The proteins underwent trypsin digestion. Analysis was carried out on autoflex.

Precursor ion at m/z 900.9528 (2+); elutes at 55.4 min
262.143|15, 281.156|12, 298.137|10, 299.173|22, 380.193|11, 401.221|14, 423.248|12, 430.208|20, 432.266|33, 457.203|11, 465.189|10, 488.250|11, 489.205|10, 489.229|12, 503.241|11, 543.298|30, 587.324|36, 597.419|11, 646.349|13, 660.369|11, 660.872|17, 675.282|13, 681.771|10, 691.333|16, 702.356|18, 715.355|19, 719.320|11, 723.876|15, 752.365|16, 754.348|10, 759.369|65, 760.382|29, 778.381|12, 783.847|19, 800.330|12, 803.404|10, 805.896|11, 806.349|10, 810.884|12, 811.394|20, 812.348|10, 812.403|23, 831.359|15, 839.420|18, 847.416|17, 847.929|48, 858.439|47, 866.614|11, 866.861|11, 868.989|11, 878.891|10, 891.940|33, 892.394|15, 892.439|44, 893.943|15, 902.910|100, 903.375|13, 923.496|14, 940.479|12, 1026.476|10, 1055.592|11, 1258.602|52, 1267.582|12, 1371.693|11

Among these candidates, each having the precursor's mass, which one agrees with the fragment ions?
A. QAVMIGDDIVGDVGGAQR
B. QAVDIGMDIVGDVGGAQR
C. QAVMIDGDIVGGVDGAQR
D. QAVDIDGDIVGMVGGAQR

Answer A: QAVMIGDDIVGDVGGAQR.

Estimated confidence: 98%
Explained peaks: b3-H2O 281.16; b3 299.17; VMIG internal 401.22; b4 430.21; y5 488.25; b5 543.30; y6 587.32; y7 702.36; b7 715.36; y8 759.37; b8-H2O 812.35; y9 858.44; p-H2O²⁺ 891.94; p-NH3²⁺ 892.44; y13 1258.60; y14 1371.69